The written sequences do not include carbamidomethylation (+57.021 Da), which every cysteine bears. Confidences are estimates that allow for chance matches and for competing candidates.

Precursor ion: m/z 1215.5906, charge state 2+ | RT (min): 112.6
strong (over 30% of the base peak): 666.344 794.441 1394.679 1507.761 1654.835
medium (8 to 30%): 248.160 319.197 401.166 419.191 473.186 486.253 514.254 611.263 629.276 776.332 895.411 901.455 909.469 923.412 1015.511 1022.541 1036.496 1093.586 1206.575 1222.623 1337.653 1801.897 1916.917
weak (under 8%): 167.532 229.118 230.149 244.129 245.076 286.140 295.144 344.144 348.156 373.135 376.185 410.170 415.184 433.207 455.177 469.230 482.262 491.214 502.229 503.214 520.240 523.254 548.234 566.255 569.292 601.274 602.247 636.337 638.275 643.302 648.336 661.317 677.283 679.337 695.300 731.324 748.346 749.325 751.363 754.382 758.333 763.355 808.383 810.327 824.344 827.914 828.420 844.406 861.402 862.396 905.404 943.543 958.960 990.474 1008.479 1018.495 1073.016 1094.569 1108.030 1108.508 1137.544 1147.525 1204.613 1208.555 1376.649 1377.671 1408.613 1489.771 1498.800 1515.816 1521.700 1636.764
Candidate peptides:
- GVEDLDFFIGDEAIDKPSYATK - very high
Elemental formula: C110H164N24O38; Error: +1.2 ppm; Share of listed intensity explained: 86%; Backbone bonds with an ion: 19 of 21; Order taken from the database: G1-V2, T21-K22
Peak identities:
- y2, 248.16
- y3, 319.20
- y4, 482.26
- y5, 569.29
- y6, 666.34
- y7, 794.44
- y8, 909.47
- y9, 1022.54
- y10, 1093.59
- y11, 1222.62
- y12, 1337.65
- y13, 1394.68
- y14, 1507.76
- y14 2+, 754.38
- y15, 1654.84
- y15 2+, 827.91
- y16, 1801.90
- y16 2+, 901.46
- y17, 1916.92
- y17 2+, 958.96
- y18 2+, 1015.51
- y19 2+, 1073.02
- y20 2+, 1137.54
- b3, 286.14
- b4, 401.17
- b5, 514.25
- b6, 629.28
- b7, 776.33
- b8, 923.41
- b9, 1036.50
- b11, 1208.56
- b13, 1408.61
- b14, 1521.70
- b15, 1636.76
- y2-H2O, 230.15
- y6-H2O, 648.34
- y11-H2O, 1204.61
- y13-H2O, 1376.65
- y13-NH3, 1377.67
- y14-H2O, 1489.77
- b6-H2O, 611.26
- b7-H2O, 758.33
- b8-H2O, 905.40
- b9-H2O, 1018.50
- a5, 486.25
- a7, 748.35
- precursor-H2O 2+, 1206.58
- internal VE, 229.12
- internal DK, 244.13
- internal ED, 245.08
- internal FF, 295.14
- internal VED, 344.14
- internal PSY, 348.16
- internal GDEA, 373.14
- internal LDF, 376.19
- internal DFF, 410.17
- internal IGDE, 415.18
- internal PSYA, 419.19
- internal FIGD, 433.21
- internal EDLD, 473.19
- internal DLDF, 491.21
- internal PSYAT, 520.24
- internal LDFF, 523.25
- y15 2+ M+1, 828.42

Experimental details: The analysed material came from Nematostella vectensis. The proteins had been digested by trypsin. Precursors were fragmented using HCD; instrument: Q Exactive.